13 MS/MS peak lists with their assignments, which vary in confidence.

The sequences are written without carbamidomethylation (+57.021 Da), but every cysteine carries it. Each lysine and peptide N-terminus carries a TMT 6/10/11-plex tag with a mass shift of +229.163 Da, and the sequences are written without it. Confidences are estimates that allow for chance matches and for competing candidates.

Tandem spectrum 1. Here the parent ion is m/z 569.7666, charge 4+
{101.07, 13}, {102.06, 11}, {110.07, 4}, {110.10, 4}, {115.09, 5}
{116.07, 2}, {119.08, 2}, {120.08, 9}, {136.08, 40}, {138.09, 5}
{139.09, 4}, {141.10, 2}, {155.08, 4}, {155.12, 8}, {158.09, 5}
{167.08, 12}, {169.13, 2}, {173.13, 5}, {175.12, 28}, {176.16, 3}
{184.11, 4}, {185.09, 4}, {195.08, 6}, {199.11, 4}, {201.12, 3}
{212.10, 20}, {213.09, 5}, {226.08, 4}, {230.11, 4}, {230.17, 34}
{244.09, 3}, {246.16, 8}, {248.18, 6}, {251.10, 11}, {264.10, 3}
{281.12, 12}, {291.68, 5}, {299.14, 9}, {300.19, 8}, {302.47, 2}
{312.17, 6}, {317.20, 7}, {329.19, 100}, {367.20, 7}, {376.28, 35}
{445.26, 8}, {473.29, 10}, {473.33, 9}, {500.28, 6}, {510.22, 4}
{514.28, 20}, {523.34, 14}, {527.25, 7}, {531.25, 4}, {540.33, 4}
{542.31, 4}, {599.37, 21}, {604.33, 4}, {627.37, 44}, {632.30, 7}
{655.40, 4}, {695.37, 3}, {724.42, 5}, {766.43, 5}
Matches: no confident match

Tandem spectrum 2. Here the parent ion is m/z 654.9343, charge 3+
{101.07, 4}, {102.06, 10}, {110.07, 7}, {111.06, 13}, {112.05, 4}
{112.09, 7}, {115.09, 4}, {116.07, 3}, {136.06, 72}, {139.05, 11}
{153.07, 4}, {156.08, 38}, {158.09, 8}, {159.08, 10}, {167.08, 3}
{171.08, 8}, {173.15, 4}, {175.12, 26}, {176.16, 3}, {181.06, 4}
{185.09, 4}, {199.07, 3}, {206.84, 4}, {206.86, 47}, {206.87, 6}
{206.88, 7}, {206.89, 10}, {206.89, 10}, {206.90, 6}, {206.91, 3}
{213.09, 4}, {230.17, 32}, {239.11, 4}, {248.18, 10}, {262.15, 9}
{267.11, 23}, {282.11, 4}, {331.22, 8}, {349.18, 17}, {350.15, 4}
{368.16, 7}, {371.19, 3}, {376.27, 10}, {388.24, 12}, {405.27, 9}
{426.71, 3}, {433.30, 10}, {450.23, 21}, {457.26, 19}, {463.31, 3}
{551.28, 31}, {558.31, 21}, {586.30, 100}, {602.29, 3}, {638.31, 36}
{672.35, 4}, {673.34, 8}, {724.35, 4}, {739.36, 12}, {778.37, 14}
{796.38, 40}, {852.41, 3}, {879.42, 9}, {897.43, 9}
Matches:
1. TGS(+79.97)ESS(+79.97)QTGTSTTSSR (75%)
2. TGSES(+79.97)S(+79.97)QTGTSTTSSR (10%)
3. TGS(+79.97)ES(+79.97)SQTGTSTTSSR (5%)
4. TGS(+79.97)ESSQT(+79.97)GTSTTSSR (5%)
Too few site-determining ions to place the modification firmly.
Protein: Eukaryotic translation initiation factor 4B (EIF4B, P23588); Residues: 420-435
Peak assignments (first sequence):
ion	m/z
Imm-Q	101.07
Imm-E	102.06
Imm-R-NH3	112.09
y1-NH3	158.09
int(TG)	159.08
y1	175.12
whole tag	230.17
y2	262.15
b1	331.22
y3	349.18
b2	388.24
y4	450.23
b3-H3PO4	457.26
y5	551.28
b4-H3PO4	586.30
y6	638.31
b5-H3PO4	673.34
y7	739.36
y8-H2O	778.37
y8	796.38
y9-H2O	879.42
y9	897.43

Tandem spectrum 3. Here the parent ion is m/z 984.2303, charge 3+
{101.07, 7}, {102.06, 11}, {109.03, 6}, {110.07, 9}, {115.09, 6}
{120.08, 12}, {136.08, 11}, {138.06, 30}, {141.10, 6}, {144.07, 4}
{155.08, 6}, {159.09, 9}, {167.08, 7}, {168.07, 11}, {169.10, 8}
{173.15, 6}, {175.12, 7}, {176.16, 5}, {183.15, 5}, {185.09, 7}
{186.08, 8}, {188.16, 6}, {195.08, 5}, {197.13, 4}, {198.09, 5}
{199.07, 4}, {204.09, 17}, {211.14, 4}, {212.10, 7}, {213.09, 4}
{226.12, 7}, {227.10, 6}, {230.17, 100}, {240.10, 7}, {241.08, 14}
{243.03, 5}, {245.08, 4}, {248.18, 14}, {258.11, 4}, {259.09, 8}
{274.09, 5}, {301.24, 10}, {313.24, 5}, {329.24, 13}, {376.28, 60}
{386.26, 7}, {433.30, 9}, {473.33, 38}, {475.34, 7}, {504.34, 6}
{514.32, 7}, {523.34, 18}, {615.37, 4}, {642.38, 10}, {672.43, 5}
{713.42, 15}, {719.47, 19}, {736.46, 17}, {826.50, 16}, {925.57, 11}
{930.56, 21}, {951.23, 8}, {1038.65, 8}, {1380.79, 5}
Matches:
1. VGQQAIVLCIS(+79.97)PSKPNPVFK with an M+1 precursor (90%)
Modifications: phosphorylation on S11; Protein: Nuclear respiratory factor 1 (NRF1, Q16656); Residues: 126-145; Order taken from the database: C9-S11, P12-K14, P15-N16, P17-V18
Peak assignments:
ion	m/z
Imm-Q	101.07
Imm-F	120.08
whole tag	230.17
a1	301.24
b1	329.24
y1	376.28
b2	386.26
b3	514.32
y2	523.34
b4	642.38
b5	713.42
y4	719.47
y9²⁺	736.46
b6	826.50
b7	925.57
y6	930.56
parent-H3PO4³⁺	951.23
b8	1038.65
b11-H3PO4	1380.79

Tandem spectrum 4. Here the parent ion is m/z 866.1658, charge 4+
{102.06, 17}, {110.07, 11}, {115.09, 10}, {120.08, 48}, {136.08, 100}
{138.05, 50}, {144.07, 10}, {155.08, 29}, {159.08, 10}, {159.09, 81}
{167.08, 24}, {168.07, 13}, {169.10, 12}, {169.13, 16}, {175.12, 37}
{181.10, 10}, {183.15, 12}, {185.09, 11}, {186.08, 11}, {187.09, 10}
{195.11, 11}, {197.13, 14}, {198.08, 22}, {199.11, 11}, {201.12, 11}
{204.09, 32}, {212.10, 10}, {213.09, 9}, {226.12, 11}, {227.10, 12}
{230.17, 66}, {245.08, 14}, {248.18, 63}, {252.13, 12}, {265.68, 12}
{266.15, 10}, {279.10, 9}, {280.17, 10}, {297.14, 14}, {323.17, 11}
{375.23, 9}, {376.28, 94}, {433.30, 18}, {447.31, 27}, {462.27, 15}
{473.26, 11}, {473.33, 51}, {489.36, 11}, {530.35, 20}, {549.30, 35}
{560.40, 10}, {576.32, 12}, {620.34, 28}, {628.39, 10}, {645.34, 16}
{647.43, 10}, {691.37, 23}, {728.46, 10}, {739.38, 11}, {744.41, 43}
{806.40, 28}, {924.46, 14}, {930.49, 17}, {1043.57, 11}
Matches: unknown

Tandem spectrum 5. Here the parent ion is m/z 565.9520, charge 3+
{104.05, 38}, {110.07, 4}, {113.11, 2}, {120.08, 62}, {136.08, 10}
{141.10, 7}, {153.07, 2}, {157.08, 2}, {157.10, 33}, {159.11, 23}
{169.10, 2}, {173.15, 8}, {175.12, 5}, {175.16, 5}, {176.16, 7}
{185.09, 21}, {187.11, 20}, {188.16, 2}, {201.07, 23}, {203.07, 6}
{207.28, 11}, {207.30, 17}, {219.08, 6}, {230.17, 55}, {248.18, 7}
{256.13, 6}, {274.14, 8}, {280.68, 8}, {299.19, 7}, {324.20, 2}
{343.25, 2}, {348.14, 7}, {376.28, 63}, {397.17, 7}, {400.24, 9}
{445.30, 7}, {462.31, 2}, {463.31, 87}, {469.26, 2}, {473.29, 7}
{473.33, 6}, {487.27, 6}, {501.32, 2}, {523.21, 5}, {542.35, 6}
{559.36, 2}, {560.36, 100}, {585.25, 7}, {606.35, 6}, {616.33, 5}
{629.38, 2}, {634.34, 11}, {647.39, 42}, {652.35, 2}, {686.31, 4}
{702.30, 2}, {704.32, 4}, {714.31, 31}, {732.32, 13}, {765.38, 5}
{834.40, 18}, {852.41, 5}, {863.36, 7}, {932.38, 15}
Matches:
1. S(+79.97)TSFMSVSPSK (85%)
2. ST(+79.97)SFMSVSPSK (10%)
Too few site-determining ions to place the modification firmly.
Modifications: phosphorylation on S1; Mass error: -0.9 ppm; Protein: DEP domain-containing mTOR-interacting protein (DEPTOR, Q8TB45); Residues: 258-268; Order taken from the database: T2-S3, S6-V7
Peak assignments (first sequence):
ion	m/z
Imm-M	104.05
Imm-F	120.08
int(SP-CO)	157.10
int(SV-CO)	159.11
int(SV-H2O)	169.10
int(SP)	185.09
int(SV)	187.11
int(MS-H2O)	201.07
int(MS)	219.08
whole tag	230.17
int(SVS-H2O)	256.13
int(SVS)	274.14
y3²⁺	280.68
y4²⁺	324.20
y1	376.28
b1	397.17
b2-H3PO4	400.24
y2-H2O	445.30
y2	463.31
b3-H3PO4	487.27
y3-H2O	542.35
y3	560.36
b3	585.25
y4-H2O	629.38
b4-H3PO4	634.34
y4	647.39
a4	704.32
b4-H2O	714.31
b4	732.32
b5-H3PO4	765.38
b6-H3PO4	852.41
b5	863.36
b6-H2O	932.38

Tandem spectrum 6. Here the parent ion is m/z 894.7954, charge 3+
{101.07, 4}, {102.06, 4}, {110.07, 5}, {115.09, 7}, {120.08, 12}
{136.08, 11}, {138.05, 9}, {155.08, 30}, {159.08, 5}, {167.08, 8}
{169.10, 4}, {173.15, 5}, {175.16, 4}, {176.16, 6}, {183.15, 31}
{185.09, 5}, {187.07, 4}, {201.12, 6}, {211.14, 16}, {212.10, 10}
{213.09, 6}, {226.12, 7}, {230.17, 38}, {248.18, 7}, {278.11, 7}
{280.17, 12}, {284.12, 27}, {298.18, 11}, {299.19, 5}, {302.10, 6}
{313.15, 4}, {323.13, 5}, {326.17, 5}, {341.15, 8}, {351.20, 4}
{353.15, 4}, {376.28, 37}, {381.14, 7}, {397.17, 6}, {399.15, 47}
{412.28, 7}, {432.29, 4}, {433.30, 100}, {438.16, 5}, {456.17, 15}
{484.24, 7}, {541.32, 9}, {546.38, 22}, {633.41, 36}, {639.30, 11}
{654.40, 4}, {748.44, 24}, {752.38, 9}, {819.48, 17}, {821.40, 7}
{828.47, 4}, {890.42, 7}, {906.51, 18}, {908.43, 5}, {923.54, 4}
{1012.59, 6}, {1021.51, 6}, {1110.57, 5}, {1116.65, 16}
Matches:
1. S(+79.97)LELSSLAGPGEDPLSADSLGK with an M+1 precursor (99%)
Modifications: phosphorylation on S1; Protein: Phosphatidylinositol-3,5-bisphosphate 3-phosphatase MTMR3 (MTMR3, Q13615); Residues: 647-668; Order taken from the database: L2-E3, S5-A8, G9-D13, P14-L15
Peak assignments:
ion	m/z
Imm-E	102.06
int(GP)	155.08
int(SA)	159.08
int(PL-CO)	183.15
int(DP-CO)	185.09
int(GE)	187.07
int(LS)	201.12
int(PL)	211.14
int(GPG)	212.10
int(DP)	213.09
int(AGP)	226.12
whole tag	230.17
int(PLS-H2O)	280.17
int(PGE)	284.12
int(PLS)	298.18
int(GED)	302.10
int(DPL)	326.17
int(GPGE)	341.15
y1	376.28
b1	397.17
int(PGED)	399.15
b2-H3PO4	412.28
y2	433.30
int(PLSAD)	484.24
b3-H3PO4	541.32
y3	546.38
y4	633.41
b3	639.30
b4-H3PO4	654.40
y5	748.44
b4	752.38
y6	819.48
b5-H2O	821.40
b6-H3PO4	828.47
y7	906.51
b6-H2O	908.43
b8-H3PO4	1012.59
b7-H2O	1021.51
b8	1110.57
y9	1116.65

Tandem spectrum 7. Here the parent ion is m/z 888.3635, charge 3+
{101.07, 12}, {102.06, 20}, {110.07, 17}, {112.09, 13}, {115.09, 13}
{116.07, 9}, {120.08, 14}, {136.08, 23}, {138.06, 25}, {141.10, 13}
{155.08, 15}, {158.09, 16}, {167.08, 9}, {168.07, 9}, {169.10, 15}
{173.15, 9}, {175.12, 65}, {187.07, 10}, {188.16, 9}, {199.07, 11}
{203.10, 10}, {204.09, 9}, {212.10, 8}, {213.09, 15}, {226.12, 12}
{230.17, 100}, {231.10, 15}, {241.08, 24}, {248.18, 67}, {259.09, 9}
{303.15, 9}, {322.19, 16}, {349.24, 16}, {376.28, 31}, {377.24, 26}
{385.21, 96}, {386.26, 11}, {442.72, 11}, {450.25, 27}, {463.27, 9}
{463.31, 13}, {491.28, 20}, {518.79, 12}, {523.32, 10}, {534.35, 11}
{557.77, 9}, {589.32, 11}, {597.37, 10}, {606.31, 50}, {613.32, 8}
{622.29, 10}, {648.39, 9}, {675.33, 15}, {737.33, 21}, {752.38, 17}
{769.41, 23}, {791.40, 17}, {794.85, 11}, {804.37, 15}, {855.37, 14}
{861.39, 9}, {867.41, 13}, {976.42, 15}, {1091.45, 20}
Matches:
1. FNDS(+79.97)EGDDTEETEDYRQFR with an M+1 precursor (99%)
Modifications: phosphorylation on S4; Protein: Bcl-2-associated transcription factor 1 (BCLAF1, Q9NYF8); Residues: 394-412; Order taken from the database: S4-D7, T9-E10, T12-E13, Y15-R16
Peak assignments:
ion	m/z
Imm-Q	101.07
Imm-E	102.06
Imm-R-NH3	112.09
Imm-F	120.08
Imm-Y	136.08
y1-NH3	158.09
y1	175.12
int(EG)	187.07
int(TE-CO)	203.10
int(TE-H2O)	213.09
whole tag	230.17
int(TE)	231.10
int(EE-H2O)	241.08
int(EE)	259.09
y2	322.19
a1	349.24
b1	377.24
y5²⁺	385.21
y6²⁺	442.72
y3	450.25
b2	491.28
y8²⁺	557.77
y4-NH3	589.32
b3	606.31
y9²⁺	622.29
b4-H3PO4	675.33
y11²⁺	737.33
y5-NH3	752.38
y5	769.41
y12²⁺	794.85
b5-H3PO4	804.37
parent-H3PO4³⁺	855.37
b6-H3PO4	861.39
y6-NH3	867.41
b7-H3PO4	976.42
b8-H3PO4	1091.45

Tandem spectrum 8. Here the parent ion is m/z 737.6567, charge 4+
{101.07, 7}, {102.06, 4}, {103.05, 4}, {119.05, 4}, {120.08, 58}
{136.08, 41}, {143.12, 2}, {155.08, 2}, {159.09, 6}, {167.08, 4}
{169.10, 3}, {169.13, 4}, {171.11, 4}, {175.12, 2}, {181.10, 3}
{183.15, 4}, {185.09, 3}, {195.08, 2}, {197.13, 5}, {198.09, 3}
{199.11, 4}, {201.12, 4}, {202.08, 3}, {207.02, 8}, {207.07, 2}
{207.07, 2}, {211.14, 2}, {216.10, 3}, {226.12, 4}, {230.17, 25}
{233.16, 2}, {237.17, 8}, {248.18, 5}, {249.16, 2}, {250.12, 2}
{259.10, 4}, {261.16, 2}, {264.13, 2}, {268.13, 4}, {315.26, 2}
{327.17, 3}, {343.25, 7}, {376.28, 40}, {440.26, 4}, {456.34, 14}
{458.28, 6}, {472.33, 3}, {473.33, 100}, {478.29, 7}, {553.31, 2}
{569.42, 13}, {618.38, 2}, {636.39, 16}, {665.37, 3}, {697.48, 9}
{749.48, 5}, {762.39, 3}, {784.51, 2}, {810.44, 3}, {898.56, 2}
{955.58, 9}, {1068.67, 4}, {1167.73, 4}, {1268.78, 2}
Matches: unknown

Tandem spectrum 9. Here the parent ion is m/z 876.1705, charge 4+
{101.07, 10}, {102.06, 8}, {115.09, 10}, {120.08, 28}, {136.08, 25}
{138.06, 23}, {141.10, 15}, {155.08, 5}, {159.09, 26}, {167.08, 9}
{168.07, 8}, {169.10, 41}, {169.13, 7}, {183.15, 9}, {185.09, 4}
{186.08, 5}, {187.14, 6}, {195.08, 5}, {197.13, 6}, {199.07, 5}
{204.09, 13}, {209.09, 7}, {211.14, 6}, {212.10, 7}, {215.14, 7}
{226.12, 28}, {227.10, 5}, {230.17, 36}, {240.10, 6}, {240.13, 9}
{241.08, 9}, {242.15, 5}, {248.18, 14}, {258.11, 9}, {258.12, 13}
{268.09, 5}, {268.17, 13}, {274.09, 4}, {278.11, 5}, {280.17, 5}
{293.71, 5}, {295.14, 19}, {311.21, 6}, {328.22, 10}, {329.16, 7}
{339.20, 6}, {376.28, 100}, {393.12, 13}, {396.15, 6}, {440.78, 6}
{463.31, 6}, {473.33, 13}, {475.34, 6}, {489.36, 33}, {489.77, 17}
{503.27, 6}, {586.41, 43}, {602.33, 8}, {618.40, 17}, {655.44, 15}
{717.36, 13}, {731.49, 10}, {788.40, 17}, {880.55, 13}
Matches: not identified

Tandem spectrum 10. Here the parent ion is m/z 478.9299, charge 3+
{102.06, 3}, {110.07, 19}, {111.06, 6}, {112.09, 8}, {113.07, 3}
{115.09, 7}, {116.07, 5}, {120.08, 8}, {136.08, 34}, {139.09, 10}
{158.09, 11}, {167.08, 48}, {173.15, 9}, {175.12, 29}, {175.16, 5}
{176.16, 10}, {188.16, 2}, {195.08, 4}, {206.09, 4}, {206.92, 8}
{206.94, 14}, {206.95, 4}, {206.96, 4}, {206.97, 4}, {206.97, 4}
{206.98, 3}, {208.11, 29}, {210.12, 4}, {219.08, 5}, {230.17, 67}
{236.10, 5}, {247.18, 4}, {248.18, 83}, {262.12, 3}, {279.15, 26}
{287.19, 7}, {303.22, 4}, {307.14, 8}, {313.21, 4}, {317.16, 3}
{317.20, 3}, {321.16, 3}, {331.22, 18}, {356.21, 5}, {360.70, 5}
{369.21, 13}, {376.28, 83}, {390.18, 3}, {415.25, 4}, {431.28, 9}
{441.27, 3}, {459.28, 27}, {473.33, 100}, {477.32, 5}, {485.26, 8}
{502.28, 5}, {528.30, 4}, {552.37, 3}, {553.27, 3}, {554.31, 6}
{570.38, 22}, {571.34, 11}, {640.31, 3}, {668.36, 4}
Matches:
1. GSVPQS(+79.97)PPK (85%)
2. GS(+79.97)VPQSPPK (15%)
Too few site-determining ions to place the modification firmly.
Modifications: phosphorylation on S6; Mass error: -0.5 ppm; Order taken from the database: S2-S6
Peak assignments (first sequence):
ion	m/z
whole tag	230.17
b1	287.19
b2-H2O	356.21
y1	376.28
y2	473.33
y3-H2O	552.37
y3	570.38

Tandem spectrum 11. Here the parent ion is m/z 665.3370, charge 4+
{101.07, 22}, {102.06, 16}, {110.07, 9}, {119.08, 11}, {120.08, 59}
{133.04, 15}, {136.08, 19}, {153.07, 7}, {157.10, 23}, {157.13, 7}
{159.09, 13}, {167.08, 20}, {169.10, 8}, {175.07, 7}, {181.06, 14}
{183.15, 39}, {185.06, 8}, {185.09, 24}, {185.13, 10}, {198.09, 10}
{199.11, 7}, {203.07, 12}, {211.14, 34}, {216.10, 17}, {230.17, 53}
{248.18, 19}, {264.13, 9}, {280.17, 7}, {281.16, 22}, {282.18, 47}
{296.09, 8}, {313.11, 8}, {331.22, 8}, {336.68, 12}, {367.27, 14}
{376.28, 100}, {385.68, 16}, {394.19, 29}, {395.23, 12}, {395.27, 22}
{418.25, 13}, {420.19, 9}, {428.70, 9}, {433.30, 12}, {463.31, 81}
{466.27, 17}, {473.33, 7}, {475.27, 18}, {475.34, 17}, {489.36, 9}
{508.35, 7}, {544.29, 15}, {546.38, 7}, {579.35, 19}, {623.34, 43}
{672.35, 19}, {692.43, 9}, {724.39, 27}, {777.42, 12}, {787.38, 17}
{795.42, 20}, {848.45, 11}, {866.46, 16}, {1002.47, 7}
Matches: no peptide assigned

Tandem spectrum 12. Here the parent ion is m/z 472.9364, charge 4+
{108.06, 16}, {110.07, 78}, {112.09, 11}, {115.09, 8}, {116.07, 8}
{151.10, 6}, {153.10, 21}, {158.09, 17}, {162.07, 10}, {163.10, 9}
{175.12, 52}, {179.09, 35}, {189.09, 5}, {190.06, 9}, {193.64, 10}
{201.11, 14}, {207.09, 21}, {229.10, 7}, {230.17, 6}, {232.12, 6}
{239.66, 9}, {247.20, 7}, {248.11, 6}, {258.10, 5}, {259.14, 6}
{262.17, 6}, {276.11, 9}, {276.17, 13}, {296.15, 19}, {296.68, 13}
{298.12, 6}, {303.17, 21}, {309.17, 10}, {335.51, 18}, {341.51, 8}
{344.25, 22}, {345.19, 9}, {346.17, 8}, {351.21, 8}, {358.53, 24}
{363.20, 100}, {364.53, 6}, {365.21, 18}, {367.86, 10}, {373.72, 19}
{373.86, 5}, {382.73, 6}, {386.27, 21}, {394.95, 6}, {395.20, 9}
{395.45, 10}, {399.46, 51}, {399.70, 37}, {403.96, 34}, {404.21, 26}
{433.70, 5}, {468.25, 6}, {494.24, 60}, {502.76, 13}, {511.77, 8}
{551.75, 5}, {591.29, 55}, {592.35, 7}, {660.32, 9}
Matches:
1. RHS(+79.97)HS(+79.97)HS(+79.97)PMSTR (99%)
Modifications: phosphorylation on S3, phosphorylation on S5 and phosphorylation on S7; Mass error: -2.1 ppm; Protein: Transformer-2 protein homolog beta (TRA2B, P62995); Residues: 93-104; Order taken from the database: S3-S7
Peak assignments:
ion	m/z
Imm-H	110.07
Imm-R-NH3	112.09
y1-NH3	158.09
y1	175.12
int(ST)	189.09
b1²⁺	193.64
int(PM-CO)	201.11
int(PM)	229.10
whole tag	230.17
y2-NH3	259.14
b2²⁺	262.17
y2	276.17
y5²⁺	296.15
b3-H3PO4²⁺	296.68
y3-H2O	345.19
y3-NH3	346.17
y3	363.20
b4-H3PO4²⁺	365.21
b1	386.27
y4	494.24
y5	591.29
b3-H3PO4	592.35
y6-H3PO4	660.32

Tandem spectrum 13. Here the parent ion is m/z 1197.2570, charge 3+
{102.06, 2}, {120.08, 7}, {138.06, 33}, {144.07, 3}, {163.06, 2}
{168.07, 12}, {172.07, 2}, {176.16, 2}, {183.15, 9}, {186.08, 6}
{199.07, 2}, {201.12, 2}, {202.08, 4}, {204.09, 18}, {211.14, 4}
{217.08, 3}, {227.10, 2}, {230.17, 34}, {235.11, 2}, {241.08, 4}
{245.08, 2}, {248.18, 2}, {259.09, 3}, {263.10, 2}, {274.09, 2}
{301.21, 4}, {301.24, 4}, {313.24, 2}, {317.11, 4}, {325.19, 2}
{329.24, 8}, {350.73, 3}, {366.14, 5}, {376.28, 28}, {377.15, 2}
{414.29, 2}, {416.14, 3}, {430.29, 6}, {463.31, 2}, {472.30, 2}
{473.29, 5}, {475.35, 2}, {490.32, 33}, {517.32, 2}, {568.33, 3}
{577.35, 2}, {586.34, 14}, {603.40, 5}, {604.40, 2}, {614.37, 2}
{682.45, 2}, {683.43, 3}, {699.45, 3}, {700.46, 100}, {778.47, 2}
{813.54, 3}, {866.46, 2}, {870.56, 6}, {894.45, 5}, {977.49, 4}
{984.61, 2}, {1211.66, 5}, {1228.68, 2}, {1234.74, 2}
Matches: no reliable match

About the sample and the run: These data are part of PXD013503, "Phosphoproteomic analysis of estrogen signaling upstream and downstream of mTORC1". The origin of the sample is Homo sapiens. The mass spectrometer was Q Exactive.